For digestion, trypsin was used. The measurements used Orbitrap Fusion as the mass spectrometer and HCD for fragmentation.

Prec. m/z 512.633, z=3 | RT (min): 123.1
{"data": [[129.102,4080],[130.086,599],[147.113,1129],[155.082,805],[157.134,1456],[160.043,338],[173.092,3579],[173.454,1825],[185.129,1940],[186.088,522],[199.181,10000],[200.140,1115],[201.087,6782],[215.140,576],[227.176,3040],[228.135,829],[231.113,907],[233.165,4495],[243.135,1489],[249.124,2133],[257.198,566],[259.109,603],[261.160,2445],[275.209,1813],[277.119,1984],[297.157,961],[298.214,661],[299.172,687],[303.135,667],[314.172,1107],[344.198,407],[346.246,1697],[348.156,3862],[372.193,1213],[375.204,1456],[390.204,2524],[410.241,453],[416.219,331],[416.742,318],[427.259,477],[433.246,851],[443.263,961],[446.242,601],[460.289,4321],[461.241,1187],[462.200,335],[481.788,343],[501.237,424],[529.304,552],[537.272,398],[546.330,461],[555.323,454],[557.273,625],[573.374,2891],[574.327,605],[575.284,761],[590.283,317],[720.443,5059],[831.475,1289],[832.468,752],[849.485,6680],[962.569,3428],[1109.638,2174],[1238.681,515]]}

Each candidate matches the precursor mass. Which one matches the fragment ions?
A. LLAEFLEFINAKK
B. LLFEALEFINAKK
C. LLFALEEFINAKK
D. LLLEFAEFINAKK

Best fit: A
The counts of b and y ions that match are 16 for A, 11 for B, 8 for C and 8 for D.

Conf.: high, 99%
Labelled peaks:
a2 199.181
int(AE) 201.087
y7 849.485
y6 720.443
int(FL-28) 233.165
y4 460.289
y1-18 129.102
int(AEF) 348.156
int(AE-28) 173.092
y8 962.569
b2 227.176
y5 573.374
int(EFL) 390.204
int(FL) 261.160
y9 1109.638
int(EF-28) 249.124
int(EF) 277.119
int(LA) 185.129
y2 275.209
y3 346.246
int(LE) 243.135
int(LA-28) 157.134
int(FIN) 375.204
y7-18 831.475
int(EFL-18) 372.193
int(LAEF) 461.241
y1 147.113
int(AK) 200.140
int(LAE) 314.172
y4-17 443.263
int(IN) 228.135
int(INA) 299.172
b3 298.214
b5 574.327
int(EF-18) 259.109
int(FINA) 446.242
y1-17 130.086
int(LE-28) 215.140
y2-18 257.198
int(NA) 186.088
y10 1238.681
b4 427.259
a5 546.330
y9^2 555.323
int(FLEF) 537.272
y8^2 481.788